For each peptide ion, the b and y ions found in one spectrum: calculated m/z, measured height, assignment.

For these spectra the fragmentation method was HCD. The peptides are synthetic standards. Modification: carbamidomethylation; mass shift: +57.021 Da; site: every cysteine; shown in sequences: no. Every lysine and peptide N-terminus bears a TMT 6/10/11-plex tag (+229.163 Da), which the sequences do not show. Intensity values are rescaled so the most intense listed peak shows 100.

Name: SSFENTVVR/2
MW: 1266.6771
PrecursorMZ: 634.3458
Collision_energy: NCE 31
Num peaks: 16
175.119 100 y1
274.187 7 y2
317.202 23 b1
373.256 5 y3
404.234 13 b2
474.303 5 y4
551.303 16 b3
588.346 34 y5
680.345 45 b4
717.389 7 y6
794.388 30 b5
864.457 12 y7
895.436 56 b6
951.489 28 y8
994.504 49 b7
1093.573 34 b8

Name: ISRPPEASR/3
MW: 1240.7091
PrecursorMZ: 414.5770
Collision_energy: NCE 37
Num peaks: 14
175.119 84 y1
280.145 24 y5(2+)
293.697 35 b3(2+)
328.672 44 y6(2+)
333.188 40 y3
343.254 39 b1
430.286 20 b2
450.238 15 y8(2+)
455.271 29 b6(2+)
462.231 22 y4
490.790 13 b7(2+)
534.306 21 b8(2+)
559.283 100 y5
656.336 90 y6

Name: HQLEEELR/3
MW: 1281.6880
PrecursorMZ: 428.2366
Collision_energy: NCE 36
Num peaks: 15
175.119 36 y1
184.118 19 b1(2+)
248.147 36 b2(2+)
288.203 25 y2
304.690 4 b3(2+)
367.229 100 b1
369.211 2 b4(2+)
417.246 20 y3
433.732 1 b5(2+)
495.288 47 b2
546.288 36 y4
608.372 4 b3
675.331 42 y5
737.414 2 b4
788.415 13 y6

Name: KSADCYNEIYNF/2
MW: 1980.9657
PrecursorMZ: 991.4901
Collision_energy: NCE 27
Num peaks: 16
280.129 7 y2
443.193 4 y3
587.428 3 b1
592.313 3 b6(2+)
649.334 11 b7(2+)
713.855 100 b8(2+)
745.497 1 b3
770.398 88 b9(2+)
851.929 39 b10(2+)
860.524 8 b4
908.951 26 b11(2+)
1020.555 1 b5
1183.618 2 b6
1297.661 2 b7
1426.704 5 b8
1539.788 4 b9

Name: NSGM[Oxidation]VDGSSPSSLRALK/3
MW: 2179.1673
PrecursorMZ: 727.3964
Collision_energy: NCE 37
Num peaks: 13
344.213 14 b1
376.276 14 y1
431.245 10 b2
488.267 5 b3
489.360 10 y2
550.853 14 y8(2+)
560.397 14 y3
594.369 10 y9(2+)
635.302 5 b4
666.396 100 y11(2+)
723.909 10 y12(2+)
773.444 10 y13(2+)
849.397 5 b6

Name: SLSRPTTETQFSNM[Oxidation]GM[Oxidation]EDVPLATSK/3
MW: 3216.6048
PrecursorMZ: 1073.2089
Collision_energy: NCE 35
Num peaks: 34
317.202 5 b1
337.213 1 b4(2+)
376.276 16 y1
423.268 4 y6(2+)
430.286 4 b2
463.308 22 y2
517.318 2 b3
551.309 4 b8(2+)
564.355 29 y3
601.833 2 b9(2+)
635.393 33 y4
665.862 9 b10(2+)
673.419 7 b4
739.396 7 b11(2+)
748.477 11 y5
782.912 8 b12(2+)
839.934 14 b13(2+)
845.529 100 y6
871.520 1 b6
913.451 3 b14(2+)
941.962 4 b15(2+)
944.598 18 y7
1059.625 7 y8
1080.001 1 b17(2+)
1101.610 5 b8
1123.530 4 y18(2+)
1137.514 3 b18(2+)
1188.667 5 y9
1202.658 3 b9
1330.716 6 b10
1392.724 2 y11
1477.785 5 b11
1564.817 3 b12
1678.860 4 b13

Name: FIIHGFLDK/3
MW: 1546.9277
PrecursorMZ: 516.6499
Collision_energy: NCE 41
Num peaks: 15
370.736 33 b4(2+)
376.276 50 y1
377.239 48 b1
399.247 28 b5(2+)
472.781 2 b6(2+)
473.271 5 y6(2+)
490.323 100 b2
491.303 43 y2
603.407 99 b3
604.387 45 y3
740.466 2 b4
751.455 11 y4
797.487 2 b5
808.477 22 y5
945.536 2 y6

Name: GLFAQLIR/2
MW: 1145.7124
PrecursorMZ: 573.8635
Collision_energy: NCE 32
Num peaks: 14
175.119 100 y1
287.192 10 b1
288.203 16 y2
374.229 10 y6(2+)
400.276 17 b2
401.287 8 y3
430.771 10 y7(2+)
547.344 17 b3
618.381 13 b4
746.440 40 b5
747.451 77 y6
859.524 21 b6
860.535 96 y7
972.608 10 b7

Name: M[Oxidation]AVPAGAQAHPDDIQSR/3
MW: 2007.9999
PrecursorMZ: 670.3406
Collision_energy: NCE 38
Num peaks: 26
175.119 7 y1
262.151 3 y2
377.206 3 b1
415.704 7 y7(2+)
448.243 7 b2
484.233 13 y8(2+)
503.294 25 y4
519.752 2 y9(2+)
547.311 39 b3
590.311 4 b10(2+)
618.321 21 y5
647.810 2 y12(2+)
715.401 5 b5
731.855 11 y14(2+)
733.348 7 y6
753.864 3 b13(2+)
772.422 11 b6
816.908 2 y16(2+)
830.400 100 y7
843.460 11 b7
967.459 13 y8
971.518 6 b8
1038.496 7 y9
1042.555 8 b9
1166.555 1 y10
1462.703 2 y14

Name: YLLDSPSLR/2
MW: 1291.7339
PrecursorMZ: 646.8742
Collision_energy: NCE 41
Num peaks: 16
175.119 49 y1
280.164 4 y5(2+)
288.203 6 y2
375.235 2 y3
393.234 41 b1
472.288 13 y4
506.318 30 b2
559.320 100 y5
619.402 15 b3
674.347 7 y6
734.429 61 b4
787.431 6 y7
821.461 24 b5
900.515 11 y8
918.513 2 b6
1005.545 6 b7